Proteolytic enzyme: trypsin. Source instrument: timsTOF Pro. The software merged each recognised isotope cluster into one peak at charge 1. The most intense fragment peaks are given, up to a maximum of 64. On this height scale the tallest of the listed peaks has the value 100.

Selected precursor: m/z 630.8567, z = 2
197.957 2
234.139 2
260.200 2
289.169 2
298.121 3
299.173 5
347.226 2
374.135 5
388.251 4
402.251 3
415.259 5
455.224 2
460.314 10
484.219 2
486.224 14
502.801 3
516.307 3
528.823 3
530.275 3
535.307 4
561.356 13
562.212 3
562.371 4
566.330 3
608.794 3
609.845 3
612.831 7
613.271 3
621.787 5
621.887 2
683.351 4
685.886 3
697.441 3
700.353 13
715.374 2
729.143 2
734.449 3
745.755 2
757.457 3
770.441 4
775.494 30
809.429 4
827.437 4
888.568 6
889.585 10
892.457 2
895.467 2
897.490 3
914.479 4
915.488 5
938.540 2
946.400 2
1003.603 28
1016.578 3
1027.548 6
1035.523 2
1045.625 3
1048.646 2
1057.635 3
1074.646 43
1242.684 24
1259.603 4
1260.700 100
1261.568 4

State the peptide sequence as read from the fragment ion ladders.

Precursor (2+) at m/z 630.8567: neutral mass 1259.699 Da.

y-ion series, C-terminus onward, starting at 19.018 (water plus a proton):
y? 347.226: +328.208 = a stretch that the mass alone does not identify
y? 460.314: +113.088 = L/I
y? 561.356: +101.042 = T
y? 775.494: +214.138 = maybe L/I + T; order not shown
y? 888.568: +113.074 = L/I
y? 1003.603: +115.035 = D
y? 1074.646: +71.043 = A
Interval from the last y ion to the full peptide (MH+): 186.06 = maybe W, or A + D, or E + G; order not shown

Beginning at a proton (1.007), read the b ions from the N-terminus:
b? 486.224: +485.217 = a stretch that the mass alone does not identify
b? 700.353: +214.129 = maybe L/I + T; order not shown
b? 914.479: +214.126 = maybe L/I + T; order not shown
b? 1027.548: +113.069 = L/I
The whole peptide (MH+ - H2O) lies 215.15 above the last b ion, matching a stretch that the mass alone does not identify

What the steps support is [gap 186.06]ADL[gap 214.129]TLL[gap 215.15]; they leave the rest open. Read L as L or I.

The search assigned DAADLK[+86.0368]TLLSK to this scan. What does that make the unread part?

DA weighs 186.064, for the gap of 186.06.
K[+86.0368] weighs 214.132, for the gap of 214.129.
SK weighs 215.127, for the gap of 215.15.
The peptide's calculated mass is 1259.697 Da.

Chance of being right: 0.90
Labelled peaks: 347.226 y3; 388.251 y6 2+; 415.259 TLLS internal; 460.314 y4; 486.224 b5; 528.823 y9-H2O 2+; 561.356 y5; 700.353 b6; 775.494 y6; 888.568 y7; 914.479 b8; 1003.603 y8; 1027.548 b9; 1057.635 y9-NH3; 1074.646 y9; 1260.700 precursor